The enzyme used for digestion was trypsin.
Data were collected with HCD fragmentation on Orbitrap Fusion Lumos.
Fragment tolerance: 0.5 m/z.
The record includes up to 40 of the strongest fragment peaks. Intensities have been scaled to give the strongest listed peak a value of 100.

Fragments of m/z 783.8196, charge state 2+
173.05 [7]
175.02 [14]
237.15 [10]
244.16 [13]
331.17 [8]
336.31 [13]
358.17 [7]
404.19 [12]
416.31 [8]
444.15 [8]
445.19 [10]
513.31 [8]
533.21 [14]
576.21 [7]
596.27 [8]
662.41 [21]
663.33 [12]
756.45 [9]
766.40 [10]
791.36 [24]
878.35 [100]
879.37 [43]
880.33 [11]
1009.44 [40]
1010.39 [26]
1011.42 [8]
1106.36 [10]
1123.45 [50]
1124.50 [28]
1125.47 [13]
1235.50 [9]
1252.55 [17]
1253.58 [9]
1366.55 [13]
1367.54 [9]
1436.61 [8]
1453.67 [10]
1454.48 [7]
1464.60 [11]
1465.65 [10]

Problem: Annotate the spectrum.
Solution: {"878.35": "y7+", "1123.45": "y9+", "879.37": "y7+ M+1", "1009.44": "y8+", "1124.50": "y9+ M+1", "1010.39": "y8+ M+1", "791.36": "y6+", "662.41": "y5+", "1252.55": "y10+", "533.21": "y4+", "175.02": "y1+", "1366.55": "y11+", "404.19": "y3+", "1453.67": "y12+", "1106.36": "y9-NH3+", "1253.58": "y10+ M+1", "1367.54": "y11+ M+1", "1235.50": "y10-NH3+", "444.15": "b4+", "416.31": "a4+", "1436.61": "y12-NH3+", "1454.48": "y12+ M+1", "173.05": "a2+"}

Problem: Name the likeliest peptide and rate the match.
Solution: LSNENMSEEENDR
Confidence: 0.99

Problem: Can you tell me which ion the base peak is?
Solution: That's y7+ at m/z 878.35, in other words the last 7 residues (SEEENDR), charge 1+.

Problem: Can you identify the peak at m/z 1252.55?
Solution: Assignment for m/z 1252.55: y10+, i.e. the last 10 residues (ENMSEEENDR), charge 1+.

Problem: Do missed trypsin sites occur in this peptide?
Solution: There are none.

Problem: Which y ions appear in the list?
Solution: y1, y3, y4, y5, y6, y7, y8, y9, y10, y11 and y12.